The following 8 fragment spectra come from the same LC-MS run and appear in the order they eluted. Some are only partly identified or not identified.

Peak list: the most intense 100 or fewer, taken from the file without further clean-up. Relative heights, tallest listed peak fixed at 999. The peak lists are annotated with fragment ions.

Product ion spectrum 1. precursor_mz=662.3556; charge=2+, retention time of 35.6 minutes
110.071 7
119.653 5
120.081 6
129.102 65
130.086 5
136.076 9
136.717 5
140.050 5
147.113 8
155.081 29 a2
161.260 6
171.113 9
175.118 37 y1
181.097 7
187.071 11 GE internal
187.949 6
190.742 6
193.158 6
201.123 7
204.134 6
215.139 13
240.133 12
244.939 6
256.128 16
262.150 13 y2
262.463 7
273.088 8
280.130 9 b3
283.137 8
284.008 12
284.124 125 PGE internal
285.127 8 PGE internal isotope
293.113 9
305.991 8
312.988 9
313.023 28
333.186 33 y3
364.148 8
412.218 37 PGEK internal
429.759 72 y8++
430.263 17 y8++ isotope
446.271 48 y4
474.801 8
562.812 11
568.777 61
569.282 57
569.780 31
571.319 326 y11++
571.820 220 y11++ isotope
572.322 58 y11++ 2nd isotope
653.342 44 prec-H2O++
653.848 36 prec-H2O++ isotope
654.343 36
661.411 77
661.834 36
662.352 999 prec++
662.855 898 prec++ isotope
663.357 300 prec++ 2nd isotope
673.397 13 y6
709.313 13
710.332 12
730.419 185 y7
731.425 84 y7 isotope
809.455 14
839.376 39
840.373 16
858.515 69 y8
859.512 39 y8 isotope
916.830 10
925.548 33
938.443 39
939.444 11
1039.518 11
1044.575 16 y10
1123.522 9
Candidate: (-17.03)-QAPGEKGNILASR
How sure: 99%
Mass error: +1.8 ppm
Matched intensity: 82%
Stretches of unproven order: Q1-A2, G4-E5, N8-I9

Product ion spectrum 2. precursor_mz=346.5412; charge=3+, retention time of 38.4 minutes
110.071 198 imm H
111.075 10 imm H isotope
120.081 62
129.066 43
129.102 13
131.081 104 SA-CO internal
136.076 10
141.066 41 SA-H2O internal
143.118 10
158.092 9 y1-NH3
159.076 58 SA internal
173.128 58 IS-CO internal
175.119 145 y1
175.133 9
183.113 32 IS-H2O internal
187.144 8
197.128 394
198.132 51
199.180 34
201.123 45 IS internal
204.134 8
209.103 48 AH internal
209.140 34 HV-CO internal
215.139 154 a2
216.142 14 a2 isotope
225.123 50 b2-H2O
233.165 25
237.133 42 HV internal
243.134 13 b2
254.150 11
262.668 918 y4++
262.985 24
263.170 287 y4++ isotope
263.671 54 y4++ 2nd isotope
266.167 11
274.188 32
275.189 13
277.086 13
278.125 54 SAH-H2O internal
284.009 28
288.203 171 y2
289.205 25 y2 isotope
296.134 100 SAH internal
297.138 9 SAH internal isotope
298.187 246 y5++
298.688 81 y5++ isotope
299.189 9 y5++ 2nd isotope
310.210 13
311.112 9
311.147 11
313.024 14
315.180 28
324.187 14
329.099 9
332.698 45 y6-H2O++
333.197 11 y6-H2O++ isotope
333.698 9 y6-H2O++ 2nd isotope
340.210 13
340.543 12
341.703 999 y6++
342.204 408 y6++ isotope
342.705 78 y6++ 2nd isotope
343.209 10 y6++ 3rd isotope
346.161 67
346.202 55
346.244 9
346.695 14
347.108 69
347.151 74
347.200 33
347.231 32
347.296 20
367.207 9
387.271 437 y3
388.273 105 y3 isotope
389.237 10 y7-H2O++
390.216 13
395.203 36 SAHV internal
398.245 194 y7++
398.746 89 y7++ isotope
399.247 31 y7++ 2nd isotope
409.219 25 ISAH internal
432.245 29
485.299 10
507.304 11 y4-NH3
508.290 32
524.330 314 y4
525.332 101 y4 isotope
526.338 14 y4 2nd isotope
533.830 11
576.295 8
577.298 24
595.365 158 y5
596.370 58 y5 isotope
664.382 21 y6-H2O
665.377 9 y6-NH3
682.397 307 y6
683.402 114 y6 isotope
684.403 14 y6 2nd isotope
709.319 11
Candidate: Q(+0.98)LISAHVLR
How sure: 99%
Mass error: -1.1 ppm
Matched intensity: 82%
Stretches of unproven order: Q1-L2

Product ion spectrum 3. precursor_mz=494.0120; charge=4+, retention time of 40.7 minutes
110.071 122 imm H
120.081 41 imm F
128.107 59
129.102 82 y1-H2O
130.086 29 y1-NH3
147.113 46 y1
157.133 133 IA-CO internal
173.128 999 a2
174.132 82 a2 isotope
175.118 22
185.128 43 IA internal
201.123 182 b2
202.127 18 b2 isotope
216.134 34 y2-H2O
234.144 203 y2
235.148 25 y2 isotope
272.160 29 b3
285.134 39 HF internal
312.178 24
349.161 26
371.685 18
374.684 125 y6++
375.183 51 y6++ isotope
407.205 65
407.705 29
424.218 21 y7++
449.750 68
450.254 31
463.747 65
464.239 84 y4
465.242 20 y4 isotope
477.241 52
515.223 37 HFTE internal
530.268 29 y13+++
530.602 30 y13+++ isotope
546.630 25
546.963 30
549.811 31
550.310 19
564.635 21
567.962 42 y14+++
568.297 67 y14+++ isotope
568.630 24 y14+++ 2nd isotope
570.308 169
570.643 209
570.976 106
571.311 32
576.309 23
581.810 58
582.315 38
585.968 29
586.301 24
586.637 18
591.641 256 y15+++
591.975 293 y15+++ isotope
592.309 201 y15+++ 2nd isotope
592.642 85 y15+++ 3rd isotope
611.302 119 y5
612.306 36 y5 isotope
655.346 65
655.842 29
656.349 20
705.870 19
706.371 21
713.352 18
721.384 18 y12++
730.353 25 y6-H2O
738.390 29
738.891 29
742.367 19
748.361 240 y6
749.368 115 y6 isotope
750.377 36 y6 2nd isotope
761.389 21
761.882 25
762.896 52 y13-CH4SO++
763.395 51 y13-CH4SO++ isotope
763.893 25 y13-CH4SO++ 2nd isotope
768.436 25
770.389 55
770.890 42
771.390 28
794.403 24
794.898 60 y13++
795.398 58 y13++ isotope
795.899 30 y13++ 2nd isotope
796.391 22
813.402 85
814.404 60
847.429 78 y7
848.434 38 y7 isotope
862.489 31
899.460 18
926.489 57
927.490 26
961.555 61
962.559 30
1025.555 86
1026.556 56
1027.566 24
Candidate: SIAIM(+15.99)RPNNLVHFTESK
How sure: 99%
Mass error: -0.6 ppm
Matched intensity: 66%
Stretches of unproven order: S1-I2, R6-L10, T14-E15

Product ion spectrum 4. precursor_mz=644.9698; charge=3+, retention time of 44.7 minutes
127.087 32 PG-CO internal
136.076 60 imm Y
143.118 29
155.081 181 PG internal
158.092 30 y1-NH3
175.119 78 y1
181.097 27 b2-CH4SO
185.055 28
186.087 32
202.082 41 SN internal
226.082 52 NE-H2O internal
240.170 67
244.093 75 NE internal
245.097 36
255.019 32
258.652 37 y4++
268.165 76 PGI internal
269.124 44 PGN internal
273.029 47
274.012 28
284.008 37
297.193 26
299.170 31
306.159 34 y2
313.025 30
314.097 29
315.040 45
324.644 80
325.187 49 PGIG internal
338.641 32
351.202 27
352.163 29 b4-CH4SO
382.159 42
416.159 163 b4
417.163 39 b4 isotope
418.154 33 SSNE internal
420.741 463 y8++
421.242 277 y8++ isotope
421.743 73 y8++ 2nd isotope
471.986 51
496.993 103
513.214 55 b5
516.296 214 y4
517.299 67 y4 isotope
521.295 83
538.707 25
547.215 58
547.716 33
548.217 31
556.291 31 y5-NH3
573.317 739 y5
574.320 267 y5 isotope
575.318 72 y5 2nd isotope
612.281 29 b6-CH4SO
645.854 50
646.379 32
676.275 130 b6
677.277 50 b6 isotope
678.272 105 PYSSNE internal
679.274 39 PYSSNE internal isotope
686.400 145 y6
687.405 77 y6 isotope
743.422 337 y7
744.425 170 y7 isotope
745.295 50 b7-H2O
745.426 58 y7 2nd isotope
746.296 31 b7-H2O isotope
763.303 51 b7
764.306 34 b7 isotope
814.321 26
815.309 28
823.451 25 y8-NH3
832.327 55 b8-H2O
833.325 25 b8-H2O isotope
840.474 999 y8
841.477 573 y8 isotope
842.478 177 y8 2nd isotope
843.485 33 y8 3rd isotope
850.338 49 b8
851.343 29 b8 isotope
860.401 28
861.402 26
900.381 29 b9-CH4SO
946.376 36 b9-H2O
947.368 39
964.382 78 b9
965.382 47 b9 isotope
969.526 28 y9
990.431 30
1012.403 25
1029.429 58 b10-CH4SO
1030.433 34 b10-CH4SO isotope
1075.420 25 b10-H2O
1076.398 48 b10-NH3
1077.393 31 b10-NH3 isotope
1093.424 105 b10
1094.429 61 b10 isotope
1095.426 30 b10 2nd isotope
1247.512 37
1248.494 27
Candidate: M(+15.99)PGNPYSSNEPGIGPLMR
How sure: 98%
Mass error: +0.3 ppm
Matched intensity: 84%
Stretches of unproven order: M1-N4, P15-L16

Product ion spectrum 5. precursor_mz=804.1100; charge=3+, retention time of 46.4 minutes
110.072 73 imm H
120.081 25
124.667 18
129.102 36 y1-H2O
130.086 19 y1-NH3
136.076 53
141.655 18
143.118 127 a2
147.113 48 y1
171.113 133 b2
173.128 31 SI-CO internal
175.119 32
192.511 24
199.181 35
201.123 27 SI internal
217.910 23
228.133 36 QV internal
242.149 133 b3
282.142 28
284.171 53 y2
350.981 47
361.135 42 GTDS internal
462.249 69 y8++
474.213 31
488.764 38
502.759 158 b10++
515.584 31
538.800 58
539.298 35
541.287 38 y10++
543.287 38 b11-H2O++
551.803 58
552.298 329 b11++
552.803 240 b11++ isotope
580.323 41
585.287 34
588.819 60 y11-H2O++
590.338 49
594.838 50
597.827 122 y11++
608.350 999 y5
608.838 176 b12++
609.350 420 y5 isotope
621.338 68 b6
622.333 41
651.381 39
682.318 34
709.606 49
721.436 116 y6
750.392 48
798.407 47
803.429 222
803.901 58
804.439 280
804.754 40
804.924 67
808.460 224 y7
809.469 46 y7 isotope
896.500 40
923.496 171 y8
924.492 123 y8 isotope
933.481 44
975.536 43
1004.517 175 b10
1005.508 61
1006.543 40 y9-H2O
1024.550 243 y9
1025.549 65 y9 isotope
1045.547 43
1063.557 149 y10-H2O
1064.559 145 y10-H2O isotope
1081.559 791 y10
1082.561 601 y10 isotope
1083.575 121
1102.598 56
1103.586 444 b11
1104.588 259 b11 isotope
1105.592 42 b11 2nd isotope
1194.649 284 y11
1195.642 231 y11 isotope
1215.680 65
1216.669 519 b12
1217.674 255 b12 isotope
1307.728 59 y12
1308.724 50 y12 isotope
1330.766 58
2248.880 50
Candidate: GLAIQ(+0.98)HPGTQVLIGTDSIPNLHK
How sure: 98%
Mass error: +2.7 ppm
Matched intensity: 79%
Stretches of unproven order: G1-L2, I4-H6, P7-Q10, P19-L21

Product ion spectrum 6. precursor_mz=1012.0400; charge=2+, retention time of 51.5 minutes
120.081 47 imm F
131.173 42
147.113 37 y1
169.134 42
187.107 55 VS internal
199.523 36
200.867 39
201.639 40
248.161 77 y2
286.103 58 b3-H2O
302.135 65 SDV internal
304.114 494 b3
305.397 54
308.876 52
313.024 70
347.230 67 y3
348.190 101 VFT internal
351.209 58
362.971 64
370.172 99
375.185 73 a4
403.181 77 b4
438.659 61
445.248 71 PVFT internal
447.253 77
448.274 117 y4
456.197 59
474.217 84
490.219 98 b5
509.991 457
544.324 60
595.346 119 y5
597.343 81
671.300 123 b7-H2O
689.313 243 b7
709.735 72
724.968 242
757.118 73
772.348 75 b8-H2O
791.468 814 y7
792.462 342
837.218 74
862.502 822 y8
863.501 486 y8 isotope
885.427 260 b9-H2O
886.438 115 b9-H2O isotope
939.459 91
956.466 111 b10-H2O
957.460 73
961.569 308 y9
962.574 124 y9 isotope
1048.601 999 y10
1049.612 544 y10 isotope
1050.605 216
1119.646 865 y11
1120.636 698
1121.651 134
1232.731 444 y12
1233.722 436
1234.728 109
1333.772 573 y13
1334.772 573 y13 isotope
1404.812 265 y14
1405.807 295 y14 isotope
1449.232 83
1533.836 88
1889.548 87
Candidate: TSDVSQATLASVAPVFTVTK isolated at M+1
How sure: 90%
Matched intensity: 69%
Stretches of unproven order: T1-D3, P14-V15

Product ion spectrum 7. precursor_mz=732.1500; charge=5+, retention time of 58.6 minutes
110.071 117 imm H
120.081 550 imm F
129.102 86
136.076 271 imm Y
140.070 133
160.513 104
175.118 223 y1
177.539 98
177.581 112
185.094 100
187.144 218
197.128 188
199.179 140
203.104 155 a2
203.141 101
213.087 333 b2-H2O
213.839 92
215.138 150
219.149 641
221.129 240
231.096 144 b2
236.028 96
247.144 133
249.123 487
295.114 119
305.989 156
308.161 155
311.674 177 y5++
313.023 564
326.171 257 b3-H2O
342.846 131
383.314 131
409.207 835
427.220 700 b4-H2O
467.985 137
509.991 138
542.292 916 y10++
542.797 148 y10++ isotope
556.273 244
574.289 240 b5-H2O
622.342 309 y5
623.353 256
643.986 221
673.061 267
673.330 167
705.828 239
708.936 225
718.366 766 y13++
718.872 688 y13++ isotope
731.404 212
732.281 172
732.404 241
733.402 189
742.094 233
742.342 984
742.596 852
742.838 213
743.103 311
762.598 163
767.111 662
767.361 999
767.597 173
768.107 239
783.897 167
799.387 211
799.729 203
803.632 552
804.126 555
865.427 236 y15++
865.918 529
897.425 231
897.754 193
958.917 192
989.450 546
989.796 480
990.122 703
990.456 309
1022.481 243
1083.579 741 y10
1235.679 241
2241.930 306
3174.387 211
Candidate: ETLTFVFEYMHTDLAQYMSQHPGGLHPHNVR isolated at M+1
How sure: 60%

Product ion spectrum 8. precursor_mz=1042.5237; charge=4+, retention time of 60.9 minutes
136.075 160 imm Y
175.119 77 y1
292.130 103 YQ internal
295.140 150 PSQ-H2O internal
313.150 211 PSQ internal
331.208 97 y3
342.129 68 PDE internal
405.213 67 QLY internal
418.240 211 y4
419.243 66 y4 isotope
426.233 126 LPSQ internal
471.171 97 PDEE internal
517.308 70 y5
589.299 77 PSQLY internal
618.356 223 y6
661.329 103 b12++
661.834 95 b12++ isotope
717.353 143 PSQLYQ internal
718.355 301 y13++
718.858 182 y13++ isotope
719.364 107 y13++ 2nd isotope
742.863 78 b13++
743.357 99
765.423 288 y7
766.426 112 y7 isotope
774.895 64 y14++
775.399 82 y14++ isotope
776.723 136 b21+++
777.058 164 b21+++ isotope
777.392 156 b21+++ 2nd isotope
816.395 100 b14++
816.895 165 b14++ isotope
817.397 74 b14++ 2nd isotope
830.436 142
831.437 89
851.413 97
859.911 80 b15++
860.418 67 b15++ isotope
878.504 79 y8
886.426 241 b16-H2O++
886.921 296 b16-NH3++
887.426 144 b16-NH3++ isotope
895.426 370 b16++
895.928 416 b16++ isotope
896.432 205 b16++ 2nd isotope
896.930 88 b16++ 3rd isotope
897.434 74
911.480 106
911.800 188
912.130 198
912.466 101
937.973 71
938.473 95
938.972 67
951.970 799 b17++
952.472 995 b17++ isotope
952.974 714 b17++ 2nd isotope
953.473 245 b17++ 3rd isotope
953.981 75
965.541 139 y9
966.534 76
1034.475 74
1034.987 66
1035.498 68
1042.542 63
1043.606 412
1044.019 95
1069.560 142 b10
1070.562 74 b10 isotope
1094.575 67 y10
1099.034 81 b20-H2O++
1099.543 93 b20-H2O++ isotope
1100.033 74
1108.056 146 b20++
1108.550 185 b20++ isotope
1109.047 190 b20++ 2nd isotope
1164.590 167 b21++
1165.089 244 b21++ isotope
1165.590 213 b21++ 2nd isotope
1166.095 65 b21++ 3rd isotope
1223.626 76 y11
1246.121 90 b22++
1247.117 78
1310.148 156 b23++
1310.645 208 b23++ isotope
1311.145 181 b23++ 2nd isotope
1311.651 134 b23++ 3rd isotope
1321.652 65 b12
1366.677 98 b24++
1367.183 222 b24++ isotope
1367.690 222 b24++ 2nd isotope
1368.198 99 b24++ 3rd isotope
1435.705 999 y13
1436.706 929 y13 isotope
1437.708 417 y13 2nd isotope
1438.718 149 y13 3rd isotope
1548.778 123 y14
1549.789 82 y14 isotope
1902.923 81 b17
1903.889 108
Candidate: DRVSAQEALVHDYFSALPSQLYQLPDEESLFTVSGVR
How sure: 99%
Mass error: +1.4 ppm
Matched intensity: 86%
Stretches of unproven order: D1-V10, H11-D12, P18-Q20, P25-D26, G35-V36

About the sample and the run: Source organism: Homo sapiens. Peptides were produced with trypsin as the protease. Spectra were acquired by HCD fragmentation.